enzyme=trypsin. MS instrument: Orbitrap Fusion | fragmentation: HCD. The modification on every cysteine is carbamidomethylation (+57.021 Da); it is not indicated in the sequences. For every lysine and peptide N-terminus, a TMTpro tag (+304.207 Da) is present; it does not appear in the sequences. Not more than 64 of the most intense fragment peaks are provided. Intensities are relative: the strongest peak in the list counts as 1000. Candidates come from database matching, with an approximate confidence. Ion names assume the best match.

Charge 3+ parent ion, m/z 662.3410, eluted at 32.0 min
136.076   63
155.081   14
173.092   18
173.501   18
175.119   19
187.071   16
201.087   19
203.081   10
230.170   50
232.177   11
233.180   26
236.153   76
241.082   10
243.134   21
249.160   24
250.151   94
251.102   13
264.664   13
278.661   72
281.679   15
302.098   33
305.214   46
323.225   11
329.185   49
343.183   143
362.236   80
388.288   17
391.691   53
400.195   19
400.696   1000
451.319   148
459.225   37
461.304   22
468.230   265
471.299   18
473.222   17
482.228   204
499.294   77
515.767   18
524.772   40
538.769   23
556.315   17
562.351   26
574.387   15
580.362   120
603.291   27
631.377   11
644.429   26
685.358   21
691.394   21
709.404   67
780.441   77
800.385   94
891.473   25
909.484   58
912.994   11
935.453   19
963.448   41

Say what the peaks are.
y1 at 451.319, y2 at 580.362, y3 at 709.404, y4 at 780.441, y5 at 909.484, b1 at 362.236, b2 at 499.294, b2++ at 250.151, b3 at 556.315, b3++ at 278.661, b4 at 685.358, b4++ at 343.183, b5 at 800.385, b5++ at 400.696, b6 at 963.448, b6++ at 482.228, b7++ at 538.769, b8++ at 603.291, y2-H2O at 562.351, y2-H2O++ at 281.679, y3-H2O at 691.394, y5-H2O at 891.473, b5-H2O++ at 391.691, b6-H2O++ at 473.222, a2 at 471.299, a6 at 935.453, EA-CO internal at 173.092, GE internal at 187.071, EA internal at 201.087, IE internal at 243.134, GED internal at 302.098, immonium Y at 136.076, tag ion at 305.214

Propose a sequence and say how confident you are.
GHGEDYIEAEEK
Probability correct: 0.99
Not ruled out: none close